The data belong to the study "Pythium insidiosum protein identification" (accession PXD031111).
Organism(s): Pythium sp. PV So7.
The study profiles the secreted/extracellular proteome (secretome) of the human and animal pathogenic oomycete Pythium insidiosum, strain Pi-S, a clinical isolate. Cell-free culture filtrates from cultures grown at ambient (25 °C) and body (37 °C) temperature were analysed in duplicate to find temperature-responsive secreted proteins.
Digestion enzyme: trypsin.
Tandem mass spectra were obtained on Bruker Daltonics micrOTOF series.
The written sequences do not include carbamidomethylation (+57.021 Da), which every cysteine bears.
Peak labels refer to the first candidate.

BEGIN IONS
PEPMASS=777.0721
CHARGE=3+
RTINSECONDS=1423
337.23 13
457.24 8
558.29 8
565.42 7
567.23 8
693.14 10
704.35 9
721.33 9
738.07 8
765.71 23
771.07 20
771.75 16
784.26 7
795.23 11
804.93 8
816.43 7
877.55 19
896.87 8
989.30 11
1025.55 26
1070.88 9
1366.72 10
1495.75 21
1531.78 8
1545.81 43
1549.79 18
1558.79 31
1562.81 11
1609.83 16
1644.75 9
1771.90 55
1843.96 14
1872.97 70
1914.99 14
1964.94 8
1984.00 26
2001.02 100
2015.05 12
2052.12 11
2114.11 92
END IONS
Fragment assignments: y10+ (1025.55), y13+ (1366.72), y14+ (1495.75), y15++ (804.93), y16+ (1771.90), y17+ (1872.97), y18+ (2001.02), y19+ (2114.11), b4+ (457.24), b5+ (558.29), y18-NH3+ (1984.00), b7-H2O+ (816.43), precursor-H2O+++ (771.07)
Assignment: SQIQTYLEQNVGAGLQHMALK - 90%
PTMs: none; Calculated monoisotopic mass: 2328.1896 Da; Precursor error: +2.1 ppm; Explained intensity: 55%; Source protein: 4-hydroxyphenylpyruvate dioxygenase (P43SY_003425, A0AAD5LL67); Residues: 286-306; Neutral mass: 2328.194 Da